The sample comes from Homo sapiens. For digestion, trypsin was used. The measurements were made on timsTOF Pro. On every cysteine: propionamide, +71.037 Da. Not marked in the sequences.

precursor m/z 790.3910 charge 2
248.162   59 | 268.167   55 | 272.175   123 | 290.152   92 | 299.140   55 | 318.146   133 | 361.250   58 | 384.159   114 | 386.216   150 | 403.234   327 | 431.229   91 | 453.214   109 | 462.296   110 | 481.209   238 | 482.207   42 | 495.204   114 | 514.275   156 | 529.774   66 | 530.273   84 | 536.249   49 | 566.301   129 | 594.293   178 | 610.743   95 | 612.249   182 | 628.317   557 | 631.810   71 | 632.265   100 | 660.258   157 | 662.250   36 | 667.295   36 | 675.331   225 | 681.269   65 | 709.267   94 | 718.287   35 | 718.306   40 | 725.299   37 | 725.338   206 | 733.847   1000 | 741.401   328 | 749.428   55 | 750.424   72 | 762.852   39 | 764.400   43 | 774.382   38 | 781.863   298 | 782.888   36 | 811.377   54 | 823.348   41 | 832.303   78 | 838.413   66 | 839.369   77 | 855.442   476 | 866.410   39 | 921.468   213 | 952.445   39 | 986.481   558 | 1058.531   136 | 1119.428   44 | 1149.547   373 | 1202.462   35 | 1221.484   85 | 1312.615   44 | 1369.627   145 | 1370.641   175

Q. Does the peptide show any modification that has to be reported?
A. Nope.

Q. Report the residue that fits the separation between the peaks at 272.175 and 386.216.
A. Here the gap is 114.041, a match for asparagine (N) with its residue mass of 114.043.

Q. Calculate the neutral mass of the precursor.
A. 1578.767 Da; that is (m/z − 1.00728) times 2.

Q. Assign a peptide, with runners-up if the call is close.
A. LPGYYMNLNQNPR (prob. 99%)

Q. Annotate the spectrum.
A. 272.175 is y2, 386.216 is y3, 514.275 is y4, 628.317 is y5, 741.401 is y6, 855.442 is y7, 986.481 is y8, 1149.547 is y9, 1312.615 is y10, 1369.627 is y11, 733.847 is y12++, 268.167 is b3, 431.229 is b4, 594.293 is b5, 725.338 is b6, 839.369 is b7, 838.413 is y7-NH3, 403.234 is a4, 566.301 is a5, 811.377 is a7, 318.146 is internal-PGY, 384.159 is internal-GYY, 481.209 is internal-PGYY, 612.249 is internal-PGYYM, 1370.641 is y11 13C

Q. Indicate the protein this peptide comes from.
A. Phosphatidylinositol 4-phosphate 5-kinase type-1 alpha (PIP5K1A, Q99755), residues 208 to 220 (not unique: other genes encoding it, 2).

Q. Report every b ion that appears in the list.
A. b3, b4, b5, b6 and b7.

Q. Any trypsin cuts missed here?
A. No, none.